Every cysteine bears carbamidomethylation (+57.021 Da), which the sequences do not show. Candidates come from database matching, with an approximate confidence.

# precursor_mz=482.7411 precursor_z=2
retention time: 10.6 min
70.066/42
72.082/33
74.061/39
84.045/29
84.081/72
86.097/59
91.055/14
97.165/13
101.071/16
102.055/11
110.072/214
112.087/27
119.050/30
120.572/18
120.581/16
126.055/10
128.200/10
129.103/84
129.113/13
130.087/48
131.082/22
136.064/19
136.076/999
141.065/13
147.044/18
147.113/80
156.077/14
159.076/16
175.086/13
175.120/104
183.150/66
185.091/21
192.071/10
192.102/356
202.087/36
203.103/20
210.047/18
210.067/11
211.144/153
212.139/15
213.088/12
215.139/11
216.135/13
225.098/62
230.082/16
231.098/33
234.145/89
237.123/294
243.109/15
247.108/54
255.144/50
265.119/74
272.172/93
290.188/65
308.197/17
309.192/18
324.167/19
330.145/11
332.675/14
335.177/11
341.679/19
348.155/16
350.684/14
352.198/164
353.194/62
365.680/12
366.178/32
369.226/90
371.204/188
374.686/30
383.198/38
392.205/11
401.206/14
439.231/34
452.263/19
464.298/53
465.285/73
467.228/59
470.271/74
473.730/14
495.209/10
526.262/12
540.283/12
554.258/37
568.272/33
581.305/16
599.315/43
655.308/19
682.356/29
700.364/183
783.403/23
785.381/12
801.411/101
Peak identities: 147.113 [y1], 234.145 [y2], 371.204 [y3], 470.271 [y4], 599.315 [y5], 700.364 [y6], 350.684 [y6^2+], 801.411 [y7], 401.206 [y7^2+], 265.119 [b2], 495.209 [b4], 129.103 [y1-H2O], 130.087 [y1-NH3], 216.135 [y2-H2O], 353.194 [y3-H2O], 452.263 [y4-H2O], 581.305 [y5-H2O], 682.356 [y6-H2O], 341.679 [y6-H2O^2+], 783.403 [y7-H2O], 392.205 [y7-H2O^2+], 247.108 [b2-H2O], 348.155 [b3-H2O], 237.123 [a2], 473.730 [p-H2O^2+], 185.091 [int. TT-H2O], 203.103 [int. TT], 213.088 [int. TE-H2O], 225.098 [int. HS], 231.098 [int. TE], 324.167 [int. VHS], 366.178 [int. EVH], 467.228 [int. TEVH], 72.082 [imm. V], 74.061 [imm. T], 84.045 [imm. E-H2O], 84.081 [imm. K-NH3], 102.055 [imm. E], 110.072 [imm. H], 136.076 [imm. Y]
Matches:
1. YTTEVHSK [99%]
Calculated monoisotopic mass: 963.4662 Da
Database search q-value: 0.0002
Precursor neutral mass: 963.468 Da
Order taken from the database: none

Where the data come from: Organisms in this study: Caenorhabditis elegans and Homo sapiens. Cleavage enzyme: trypsin. Spectra were acquired by HCD fragmentation; the instrument was Q Exactive HF.